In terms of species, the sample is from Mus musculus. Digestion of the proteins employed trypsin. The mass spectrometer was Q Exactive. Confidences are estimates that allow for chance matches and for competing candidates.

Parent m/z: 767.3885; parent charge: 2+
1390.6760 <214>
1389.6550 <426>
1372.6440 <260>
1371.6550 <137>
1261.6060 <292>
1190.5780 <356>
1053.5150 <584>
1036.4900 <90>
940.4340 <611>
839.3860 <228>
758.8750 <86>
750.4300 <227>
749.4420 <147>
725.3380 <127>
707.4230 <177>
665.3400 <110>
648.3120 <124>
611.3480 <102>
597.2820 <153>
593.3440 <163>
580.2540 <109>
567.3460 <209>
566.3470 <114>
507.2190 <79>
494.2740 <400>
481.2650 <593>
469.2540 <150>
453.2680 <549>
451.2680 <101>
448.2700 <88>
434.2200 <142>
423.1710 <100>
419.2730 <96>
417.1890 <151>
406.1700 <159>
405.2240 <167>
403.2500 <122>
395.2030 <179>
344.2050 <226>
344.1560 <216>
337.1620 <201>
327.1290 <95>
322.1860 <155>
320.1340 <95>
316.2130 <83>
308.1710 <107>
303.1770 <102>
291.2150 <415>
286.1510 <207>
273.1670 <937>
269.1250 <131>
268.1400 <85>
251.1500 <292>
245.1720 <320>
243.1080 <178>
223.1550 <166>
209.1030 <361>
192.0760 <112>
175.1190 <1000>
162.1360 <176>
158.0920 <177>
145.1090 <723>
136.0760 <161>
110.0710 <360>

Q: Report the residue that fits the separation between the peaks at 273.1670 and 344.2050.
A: That is a gap of 71.0380, so it matches alanine (A) (residue mass 71.0371).

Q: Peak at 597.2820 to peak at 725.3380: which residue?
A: Here the gap is 128.0560, a match for glutamine (Q) with its residue mass of 128.0586.

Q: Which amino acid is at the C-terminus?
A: Arginine, i.e. R.

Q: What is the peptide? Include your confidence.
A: {"[iTRAQ4plex]-QAHLTNQYMQR": "near certain"}

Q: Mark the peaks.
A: 110.0710 = Imm-H, 136.0760 = Imm-Y, 145.1090 = tag ion, 158.0920 = y1-NH3, 175.1190 = y1, 209.1030 = internal-AH, 223.1550 = internal-HL-CO, 243.1080 = internal-NQ, 245.1720 = a1, 251.1500 = internal-HL, 273.1670 = b1, 286.1510 = y2-NH3, 303.1770 = y2, 316.2130 = a2, 322.1860 = internal-AHL, 344.1560 = internal-TNQ, 344.2050 = b2, 405.2240 = b6^2+, 406.1700 = internal-NQY, 417.1890 = y3-NH3, 423.1710 = internal-QYM, 434.2200 = y3, 453.2680 = a3, 469.2540 = b7^2+, 481.2650 = b3, 507.2190 = internal-TNQY, 580.2540 = y4-NH3, 597.2820 = y4, 725.3380 = y5, 758.8750 = precursor-NH3^2+, 839.3860 = y6, 940.4340 = y7, 1036.4900 = y8-NH3, 1053.5150 = y8, 1190.5780 = y9, 1261.6060 = y10

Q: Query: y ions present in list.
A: y1, y2, y3, y4, y5, y6, y7, y8, y9 and y10.